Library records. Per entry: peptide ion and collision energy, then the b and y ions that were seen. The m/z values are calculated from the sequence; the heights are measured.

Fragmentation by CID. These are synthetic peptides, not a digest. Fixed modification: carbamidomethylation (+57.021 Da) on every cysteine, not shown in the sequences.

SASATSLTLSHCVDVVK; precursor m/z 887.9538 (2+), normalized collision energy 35
> 317.1456;9 b4
> 345.2496;164 y3
> 418.1932;38 b5
> 460.2766;165 y4
> 472.2369;20 y8^2
> 505.2253;25 b6
> 559.3450;71 y5
> 579.3028;35 y10^2
> 608.7850;8 b12^2
> 618.3093;40 b7
> 635.8448;35 y11^2
> 658.3192;37 b13^2
> 679.3608;130 y12^2
> 715.8326;269 b14^2
> 719.3570;351 b8
> 719.3756;351 y6
> 729.8847;232 y13^2
> 765.3669;241 b15^2
> 765.4033;241 y14^2
> 808.9193;354 y15^2
> 832.4411;59 b9
> 844.4378;57 y16^2
> 856.4346;999 y7
> 919.4731;37 b10
> 943.4666;991 y8
> 1056.5320;696 b11
> 1056.5507;696 y9
> 1157.5983;946 y10
> 1216.5626;86 b12
> 1270.6824;256 y11
> 1315.6311;161 b13
> 1357.7144;264 y12
> 1430.6581;361 b14
> 1458.7621;115 y13
> 1529.7264;294 b15
> 1529.7992;294 y14
> 1616.8312;8 y15
> 1628.7948;211 b16
> 1687.8684;1 y16

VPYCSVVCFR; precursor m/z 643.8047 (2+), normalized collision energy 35
> 197.1284;16 b2
> 322.1874;31 y2
> 360.1918;25 b3
> 384.1971;15 y6^2
> 464.2124;25 y7^2
> 482.2180;131 y3
> 520.2224;40 b4
> 545.7441;77 y8^2
> 581.2864;178 y4
> 594.2704;999 y9^2
> 607.2545;67 b5
> 680.3549;84 y5
> 706.3229;52 b6
> 767.3868;274 y6
> 805.3913;33 b7
> 927.4175;228 y7
> 965.4219;16 b8
> 1090.4808;173 y8
> 1112.4904;15 b9
> 1187.5336;19 y9

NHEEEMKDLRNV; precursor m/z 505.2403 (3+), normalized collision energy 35
> 191.0795;7 b3^2
> 232.1292;9 y2
> 251.1608;15 y4^2
> 252.1091;132 b2
> 255.6008;6 b4^2
> 308.6743;21 y5^2
> 320.1221;9 b5^2
> 372.7218;70 y6^2
> 381.1517;57 b3
> 388.2303;82 y3
> 438.2420;999 y7^2
> 449.6898;61 b7^2
> 501.3144;46 y4
> 507.2033;6 b8^2
> 510.1943;18 b4
> 563.7453;21 b9^2
> 567.2846;31 y9^2
> 616.3413;292 y5
> 631.8059;412 y10^2
> 639.2369;294 b5
> 700.3354;36 y11^2
> 744.4363;39 y6
> 770.2774;75 b6
> 875.4767;12 y7
> 898.3723;7 b7
> 1013.3993;3 b8

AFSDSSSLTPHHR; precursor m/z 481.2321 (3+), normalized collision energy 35
> 175.1190;8 y1
> 219.1128;169 b2
> 225.1220;7 y3^2
> 273.6484;23 y4^2
> 306.1448;25 b3
> 312.1779;4 y2
> 324.1722;21 y5^2
> 380.7143;17 y6^2
> 421.1718;15 b4
> 424.2303;13 y7^2
> 449.2368;8 y3
> 467.7463;41 y8^2
> 508.2038;5 b5
> 511.2623;70 y9^2
> 546.2896;18 y4
> 565.7593;1 b11^2
> 568.7758;103 y10^2
> 595.2358;5 b6
> 612.2918;999 y11^2
> 647.3372;11 y5
> 682.2679;3 b7
> 685.8260;40 y12^2
> 760.4213;5 y6
> 795.3519;5 b8
> 847.4533;1 y7
> 896.3996;1 b9
> 993.4524;1 b10
> 1021.5174;1 y9
> 1130.5112;1 b11

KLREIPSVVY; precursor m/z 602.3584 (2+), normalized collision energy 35
> 182.0812;9 y1
> 242.1863;1 b2
> 281.1496;50 y2
> 320.7107;1 b5^2
> 369.2371;1 b6^2
> 380.2180;2 y3
> 398.2874;6 b3
> 412.7531;8 b7^2
> 462.2873;305 b8^2
> 467.2500;1 y4
> 481.7689;1 y8^2
> 511.8215;999 b9^2
> 527.3300;9 b4
> 538.3110;1 y9^2
> 564.3028;57 y5
> 640.4141;112 b5
> 677.3868;6 y6
> 737.4669;9 b6
> 806.4294;12 y7
> 824.4988;10 b7
> 923.5673;172 b8
> 962.5306;4 y8
> 1022.6357;23 b9
> 1075.6146;10 y9

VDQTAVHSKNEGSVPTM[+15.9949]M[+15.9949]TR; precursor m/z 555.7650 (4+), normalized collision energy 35
> 175.1190;5 y1
> 212.1047;1 y3^2
> 215.1026;68 b2
> 276.1666;12 y2
> 285.6223;14 y4^2
> 343.1612;47 b3
> 360.8526;4 b10^3
> 376.1903;561 b7^2
> 384.6726;611 y6^2
> 403.8668;1 b11^3
> 423.2020;34 y3
> 434.2068;28 y7^2
> 444.2089;21 b4
> 451.8846;24 b13^3
> 461.5516;10 y12^3
> 477.7228;9 y8^2
> 483.7538;62 b9^2
> 484.9074;479 b14^3
> 490.5623;1 y13^3
> 506.2335;24 y9^2
> 515.2460;29 b5
> 517.2584;7 b15^3
> 536.2486;34 y14^3
> 540.7753;34 b10^2
> 569.2714;9 y15^3
> 570.2374;33 y4
> 599.9527;18 b17^3
> 605.2966;87 b11^2
> 614.3144;30 b6
> 626.6330;8 y17^3
> 633.8073;2 b12^2
> 648.9645;10 b18^3
> 671.2851;44 y5
> 677.3233;106 b13^2
> 682.6471;51 b19^3
> 691.8238;9 y12^2
> 707.6615;35 y19^3
> 726.8575;999 b14^2
> 735.3398;12 y13^2
> 751.3734;132 b7
> 768.3379;208 y6
> 775.3839;5 b15^2
> 803.8693;3 y14^2
> 825.9077;6 b16^2
> 838.4053;4 b8
> 853.4034;5 y15^2
> 867.4063;17 y7
> 899.4254;11 b17^2
> 939.4459;10 y17^2
> 954.4383;6 y8
> 966.5003;9 b9
> 1080.5432;1 b10
> 1353.6393;9 b13

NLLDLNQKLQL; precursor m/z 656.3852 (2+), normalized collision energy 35
> 228.1343;44 b2
> 260.1605;70 y2
> 315.2027;1 y5^2
> 341.2183;83 b3
> 372.2242;5 y6^2
> 373.2445;24 y3
> 456.2453;54 b4
> 470.2665;55 b8^2
> 486.2797;4 y8^2
> 501.3395;54 y4
> 526.8086;117 b9^2
> 542.8217;78 y9^2
> 569.3293;85 b5
> 590.8379;999 b10^2
> 599.3637;29 y10^2
> 683.3723;30 b6
> 743.4410;91 y6
> 811.4308;53 b7
> 856.5251;48 y7
> 939.5258;93 b8
> 971.5520;114 y8
> 1052.6099;240 b9
> 1084.6361;68 y9
> 1180.6685;6 b10

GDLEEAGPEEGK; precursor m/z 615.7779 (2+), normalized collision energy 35
> 204.1343;165 y2
> 286.1397;152 b3
> 308.6505;2 y6^2
> 333.1768;204 y3
> 344.1690;9 y7^2
> 408.6903;8 y8^2
> 415.1823;300 b4
> 462.2195;45 y4
> 473.2116;27 y9^2
> 529.7537;410 y10^2
> 544.2249;452 b5
> 559.2722;529 y5
> 587.2672;103 y11^2
> 672.2835;347 b7
> 687.3308;999 y7
> 769.3363;6 b8
> 816.3734;903 y8
> 898.3788;157 b9
> 945.4160;406 y9
> 1027.4215;411 b10
> 1058.5000;17 y10
> 1084.4429;47 b11

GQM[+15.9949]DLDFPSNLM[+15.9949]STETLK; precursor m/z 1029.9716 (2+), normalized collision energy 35
> 333.1227;6 b3
> 361.2445;8 y3
> 448.1497;14 b4
> 490.2871;10 y4
> 561.2337;39 b5
> 591.3348;13 y5
> 618.8107;8 y11^2
> 676.2607;86 b6
> 678.3668;76 y6
> 692.3448;25 y12^2
> 806.4004;74 y14^2
> 823.3291;351 b7
> 825.4022;72 y7
> 920.3818;14 b8
> 937.4315;84 y16^2
> 938.4863;77 y8
> 1001.4608;18 y17^2
> 1007.4139;67 b9
> 1052.5293;44 y9
> 1121.4568;15 b10
> 1139.5613;26 y10
> 1234.5409;29 b11
> 1236.6140;999 y11
> 1381.5763;35 b12
> 1383.6825;341 y12
> 1468.6083;12 b13
> 1498.7094;167 y13
> 1569.6560;15 b14
> 1611.7935;22 y14
> 1698.6986;23 b15
> 1726.8204;31 y15
> 1799.7462;6 b16
> 1873.8558;7 y16
> 1912.8303;23 b17